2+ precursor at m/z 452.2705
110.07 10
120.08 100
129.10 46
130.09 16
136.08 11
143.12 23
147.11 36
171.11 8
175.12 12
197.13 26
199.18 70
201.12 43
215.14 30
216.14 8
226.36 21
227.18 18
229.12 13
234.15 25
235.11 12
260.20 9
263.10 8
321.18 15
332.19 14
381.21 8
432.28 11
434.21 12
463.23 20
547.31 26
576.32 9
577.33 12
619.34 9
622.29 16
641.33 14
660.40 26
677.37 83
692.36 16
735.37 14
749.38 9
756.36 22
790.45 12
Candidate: LITLMGQK (prob. 99%)
Modifications: none
Calculated mass: 902.5259 Da
Mass error: +0.6 ppm
Share of listed intensity explained: 36%
Bonds covered: 6 of 7
Protein match: E3 ubiquitin-protein ligase TRIM37 (TRIM37, O94972)
Position in protein: 201-208
Neutral mass: 902.526 Da
Order taken from the database: G6-Q7
Assignments: 147.11 y1 | 332.19 y3 | 463.23 y4 | 576.32 y5 | 677.37 y6 | 790.45 y7 | 227.18 b2 | 129.10 y1-H2O | 130.09 y1-NH3 | 199.18 a2

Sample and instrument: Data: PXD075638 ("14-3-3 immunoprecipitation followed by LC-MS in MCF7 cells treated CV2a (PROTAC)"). Biological source: Homo sapiens. Experimental condition: strain: MCF7; material: cells; extract: pan-14-3-3 immunoprecipitation. The protein sample was treated with trypsin for digestion. These are HCD spectra acquired on Orbitrap Exploris 480.